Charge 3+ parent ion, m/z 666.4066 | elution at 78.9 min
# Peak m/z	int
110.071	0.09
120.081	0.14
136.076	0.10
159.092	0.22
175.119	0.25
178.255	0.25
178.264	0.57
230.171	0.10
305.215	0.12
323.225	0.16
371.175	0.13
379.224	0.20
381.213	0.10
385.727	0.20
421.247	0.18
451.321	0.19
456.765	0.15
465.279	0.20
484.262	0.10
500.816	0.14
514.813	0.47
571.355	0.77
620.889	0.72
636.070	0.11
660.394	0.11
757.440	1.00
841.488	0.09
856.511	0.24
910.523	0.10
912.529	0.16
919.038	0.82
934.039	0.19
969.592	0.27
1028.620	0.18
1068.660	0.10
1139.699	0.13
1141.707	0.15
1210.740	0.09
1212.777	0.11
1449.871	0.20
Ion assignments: 175.119: y1, 305.215: cleaved tag, 371.175: int. PLC(+57.02), 379.224: y6²⁺, 385.727: b5-NH3²⁺, 421.247: b6-NH3²⁺, 456.765: b7-NH3²⁺, 465.279: b7²⁺, 484.262: int. PLC(+57.02)L, 514.813: b8²⁺, 571.355: b9²⁺, 620.889: b10²⁺, 757.440: y6, 841.488: b6-NH3, 856.511: y7, 912.529: b7-NH3, 969.592: y8, 1028.620: b8, 1068.660: y9, 1139.699: y10, 1141.707: b9, 1210.740: y11, 1449.871: y14
Leading candidate: (+304.21)-SRPAAAAVLVPLC(+57.02)LVR
Posterior probability: 0.99
Monoisotopic mass: 1996.1940 Da
Precursor error: +2.0 ppm
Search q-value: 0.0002
Source protein: Mitochondrial coenzyme A diphosphatase NUDT8 (Nudt8, Q9CR24)
Protein's organism: Mus musculus
Neutral mass: 1996.198 Da

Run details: Sample from Mus musculus. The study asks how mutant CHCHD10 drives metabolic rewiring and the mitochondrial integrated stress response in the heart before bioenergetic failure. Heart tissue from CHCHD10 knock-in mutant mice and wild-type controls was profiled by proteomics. Recorded for this sample: material: heart. Enzyme used for proteolysis: trypsin. Recorded with HCD fragmentation (instrument: Orbitrap Fusion Lumos).